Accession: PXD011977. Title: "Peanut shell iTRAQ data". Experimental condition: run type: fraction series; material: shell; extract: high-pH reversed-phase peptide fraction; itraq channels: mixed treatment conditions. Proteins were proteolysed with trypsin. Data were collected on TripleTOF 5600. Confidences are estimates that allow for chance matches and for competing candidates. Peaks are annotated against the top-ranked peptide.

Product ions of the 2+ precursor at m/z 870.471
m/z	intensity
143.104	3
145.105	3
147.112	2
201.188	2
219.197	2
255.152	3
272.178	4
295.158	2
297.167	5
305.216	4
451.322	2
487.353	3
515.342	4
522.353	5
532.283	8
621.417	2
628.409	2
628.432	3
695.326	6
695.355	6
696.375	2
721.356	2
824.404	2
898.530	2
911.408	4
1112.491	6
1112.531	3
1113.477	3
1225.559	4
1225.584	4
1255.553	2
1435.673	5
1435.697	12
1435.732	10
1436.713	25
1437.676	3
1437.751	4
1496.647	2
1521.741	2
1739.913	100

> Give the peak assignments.
532.28 is y(4) | 695.36 is y(5) | 824.40 is y(6) | 911.41 is y(7) | 1112.49 is y(10) | 1225.58 is y(11) | 515.34 is b(2) | 628.43 is b(3) | 898.53 is b(7)-H2O | 487.35 is a(2) | 1739.91 is parent

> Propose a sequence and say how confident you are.
[iTRAQ8plex]-PILGGSSEYPYPR
Estimated probability: 99%

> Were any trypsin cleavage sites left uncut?
It has none.